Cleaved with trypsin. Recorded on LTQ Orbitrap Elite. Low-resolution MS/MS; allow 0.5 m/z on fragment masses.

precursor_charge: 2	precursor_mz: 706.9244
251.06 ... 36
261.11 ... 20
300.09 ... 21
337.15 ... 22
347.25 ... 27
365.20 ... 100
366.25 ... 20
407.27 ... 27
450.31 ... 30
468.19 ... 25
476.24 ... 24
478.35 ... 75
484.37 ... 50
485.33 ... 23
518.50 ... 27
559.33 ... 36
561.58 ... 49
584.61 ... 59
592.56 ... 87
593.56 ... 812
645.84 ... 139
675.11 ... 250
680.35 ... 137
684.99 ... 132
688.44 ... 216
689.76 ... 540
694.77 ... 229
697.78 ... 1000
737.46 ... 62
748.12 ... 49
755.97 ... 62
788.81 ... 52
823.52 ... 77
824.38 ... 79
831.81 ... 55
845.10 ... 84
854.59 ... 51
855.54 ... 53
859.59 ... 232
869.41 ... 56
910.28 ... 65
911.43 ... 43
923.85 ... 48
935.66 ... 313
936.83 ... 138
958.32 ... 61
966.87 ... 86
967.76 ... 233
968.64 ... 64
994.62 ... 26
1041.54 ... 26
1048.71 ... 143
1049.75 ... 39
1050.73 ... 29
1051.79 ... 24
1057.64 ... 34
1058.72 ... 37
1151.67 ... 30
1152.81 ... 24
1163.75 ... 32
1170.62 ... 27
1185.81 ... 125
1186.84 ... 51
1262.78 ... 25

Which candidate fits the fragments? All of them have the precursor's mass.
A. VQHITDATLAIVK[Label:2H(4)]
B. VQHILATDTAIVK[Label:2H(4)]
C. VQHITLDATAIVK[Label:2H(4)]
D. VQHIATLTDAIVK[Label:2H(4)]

A: VQHITDATLAIVK[Label:2H(4)]. Ion matches (b and y): 12 for A, 10 for B, 10 for C and 10 for D.

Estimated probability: 0.98
Assigned peaks:
| m/z | ion |
|---|---|
| 697.78 | precursor-H2O++ |
| 593.56 | y11++ |
| 935.66 | y9+ |
| 1048.71 | y10+ |
| 936.83 | y9+ isotope |
| 1185.81 | y11+ |
| 365.20 | b3+ |
| 478.35 | b4+ |
| 737.46 | a7+ |
| 1186.84 | y11+ isotope |
| 1049.75 | y10+ isotope |
| 1163.75 | b11+ |
| 450.31 | a4+ |
| 347.25 | b3-H2O+ |
| 1262.78 | b12+ |
| 366.25 | b3+ isotope |